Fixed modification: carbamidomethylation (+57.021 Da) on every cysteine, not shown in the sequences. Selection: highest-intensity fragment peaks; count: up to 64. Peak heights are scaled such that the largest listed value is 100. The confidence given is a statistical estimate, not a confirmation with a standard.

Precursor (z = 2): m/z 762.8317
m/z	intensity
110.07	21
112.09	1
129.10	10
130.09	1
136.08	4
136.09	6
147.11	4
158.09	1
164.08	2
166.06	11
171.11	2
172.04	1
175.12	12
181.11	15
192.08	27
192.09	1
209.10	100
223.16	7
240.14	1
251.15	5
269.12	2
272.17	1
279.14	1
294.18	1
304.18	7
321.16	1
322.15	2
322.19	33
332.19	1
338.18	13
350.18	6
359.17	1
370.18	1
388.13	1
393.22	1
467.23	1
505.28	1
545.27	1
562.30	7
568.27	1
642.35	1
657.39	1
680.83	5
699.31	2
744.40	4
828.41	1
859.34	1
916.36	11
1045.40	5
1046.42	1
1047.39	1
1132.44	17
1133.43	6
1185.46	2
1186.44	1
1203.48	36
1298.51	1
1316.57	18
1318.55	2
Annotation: [(175.12, "y1 +R"), (338.18, "y2 +Y"), (467.23, "y3 +E"), (568.27, "y4 +T"), (699.31, "y5 +M"), (859.34, "y6 +C"), (916.36, "y7 +G"), (1045.40, "y8 +E"), (1132.44, "y9 +S"), (1203.48, "y10 +A"), (1316.57, "y11 +I"), (209.10, "b2 +AH"), (322.19, "b3 +I"), (393.22, "b4 +A"), (158.09, "y1-NH3"), (321.16, "y2-NH3"), (1185.46, "y10-H2O"), (1186.44, "y10-NH3"), (304.18, "b3-H2O"), (181.11, "a2"), (223.16, "HI-CO internal"), (251.15, "HI internal"), (110.07, "H immonium"), (112.09, "R-NH3 immonium"), (136.08, "Y immonium")]
Best hit: AHIASEGCMTEYR (prob. 0.99)
Modified residues: only the fixed ones
Elemental formula: C62H97N19O22S2
Precursor error: -0.6 ppm
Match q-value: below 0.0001
Organism: Neurospora crassa

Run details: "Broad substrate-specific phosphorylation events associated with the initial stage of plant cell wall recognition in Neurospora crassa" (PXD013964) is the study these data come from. The sample was taken from Neurospora crassa. Conditions of this sample: strain: FGSC 2489; genotype: wild type; medium: Vogel's salts, pre-grown on 2% sucrose; treatment: D-xylose; dose: 2 mM; time: 2 minute. Proteins were digested with trypsin. MS/MS acquired on Q Exactive.